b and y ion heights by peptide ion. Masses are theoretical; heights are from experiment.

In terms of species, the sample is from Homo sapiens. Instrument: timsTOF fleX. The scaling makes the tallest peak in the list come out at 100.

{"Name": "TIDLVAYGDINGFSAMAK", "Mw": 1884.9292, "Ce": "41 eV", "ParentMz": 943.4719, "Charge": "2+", "msms": [[711.35, 66.1, "y7"], [938.48, 100.0, "y9"], [948.47, 18.6, "b9"], [1053.50, 83.1, "y10"], [1061.55, 16.9, "b10"], [1110.52, 62.7, "y11"]]}

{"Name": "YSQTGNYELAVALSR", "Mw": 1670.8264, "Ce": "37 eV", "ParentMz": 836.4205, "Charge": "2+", "msms": [[814.34, 39.6, "b7"], [858.50, 33.0, "y8"], [943.38, 36.3, "b8"], [1021.57, 100.0, "y9"], [1056.46, 11.0, "b9"], [1127.50, 13.2, "b10"], [1135.61, 73.6, "y10"], [1192.63, 38.5, "y11"]]}

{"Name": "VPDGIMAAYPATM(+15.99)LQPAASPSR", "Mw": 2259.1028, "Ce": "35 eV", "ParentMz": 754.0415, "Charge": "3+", "msms": [[684.34, 22.7, "b7"], [918.44, 70.5, "b9"], [926.51, 59.1, "y9"], [1073.54, 100.0, "y10"], [1086.53, 54.5, "b11"]]}

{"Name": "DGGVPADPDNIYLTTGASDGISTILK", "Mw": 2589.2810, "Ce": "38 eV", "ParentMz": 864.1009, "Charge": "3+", "msms": [[846.49, 16.7, "y8"], [933.53, 62.1, "y9"], [938.39, 15.2, "b10"], [990.02, 100.0, "y19++"], [1004.56, 80.3, "y10"], [1051.47, 71.2, "b11"], [1061.58, 81.9, "y11"], [1131.58, 65.1, "y22++"], [1162.63, 36.4, "y12"]]}

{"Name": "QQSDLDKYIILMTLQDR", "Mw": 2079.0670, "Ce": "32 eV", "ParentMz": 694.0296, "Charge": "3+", "msms": [[687.29, 31.9, "b6"], [763.38, 49.4, "y6"], [815.39, 52.7, "b7"], [876.46, 41.7, "y7"], [912.48, 100.0, "y15++"], [953.48, 27.5, "b16++"], [978.45, 14.3, "b8"], [989.54, 45.0, "y8"], [1091.54, 37.4, "b9"]]}

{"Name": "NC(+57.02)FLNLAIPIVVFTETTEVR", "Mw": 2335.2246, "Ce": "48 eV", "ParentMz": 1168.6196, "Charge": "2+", "msms": [[833.40, 95.7, "b7"], [946.48, 50.0, "b8"], [982.48, 67.4, "y8"], [1043.53, 100.0, "b9"], [1081.55, 43.5, "y9"]]}

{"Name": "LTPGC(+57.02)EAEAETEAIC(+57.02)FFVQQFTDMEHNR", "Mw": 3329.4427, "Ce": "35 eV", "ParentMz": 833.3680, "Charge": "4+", "msms": [[653.29, 45.1, "y10++"], [658.29, 17.0, "b6"], [801.33, 43.8, "y6"], [849.89, 35.9, "y13++"], [858.37, 37.9, "b8"], [902.38, 60.8, "y7"], [929.40, 45.1, "b9"], [929.90, 57.5, "y14++"], [986.45, 96.7, "y15++"], [1021.96, 50.3, "y16++"], [1049.45, 18.3, "y8"], [1058.45, 100.0, "b10"], [1086.49, 35.3, "y17++"], [1137.01, 41.2, "y18++"], [1177.51, 26.1, "y9"], [1359.57, 31.4, "b13"]]}

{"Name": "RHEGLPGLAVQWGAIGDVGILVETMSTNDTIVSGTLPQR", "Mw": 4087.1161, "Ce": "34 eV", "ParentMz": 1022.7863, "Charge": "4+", "msms": [[747.39, 29.5, "b7"], [793.43, 41.9, "b15++"], [857.48, 100.0, "y8"], [860.47, 19.5, "b8"], [860.93, 25.2, "y16++"], [879.46, 24.3, "b17++"], [925.45, 42.8, "y17++"], [928.99, 22.9, "b18++"], [931.51, 25.2, "b9"], [957.50, 25.2, "b19++"], [970.57, 12.4, "y9"], [974.99, 30.0, "y18++"], [1014.04, 66.7, "b20++"], [1030.58, 16.2, "b10"], [1031.53, 14.8, "y19++"], [1070.59, 42.8, "b21++"], [1071.62, 50.0, "y10"], [1088.07, 14.8, "y20++"], [1116.58, 25.7, "y21++"], [1120.12, 23.8, "b22++"], [1158.64, 37.1, "b11"], [1166.11, 26.7, "y22++"], [1184.64, 16.7, "b23++"], [1186.64, 40.5, "y11"], [1235.17, 22.4, "b24++"], [1300.69, 13.8, "y12"], [1451.75, 26.2, "b28++"]]}

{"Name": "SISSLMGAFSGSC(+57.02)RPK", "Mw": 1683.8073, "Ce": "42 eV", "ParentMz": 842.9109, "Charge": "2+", "msms": [[791.38, 68.9, "y7"], [894.44, 36.2, "b9"], [938.45, 43.1, "y8"], [1009.49, 100.0, "y9"], [1066.51, 89.6, "y10"], [1197.55, 43.1, "y11"]]}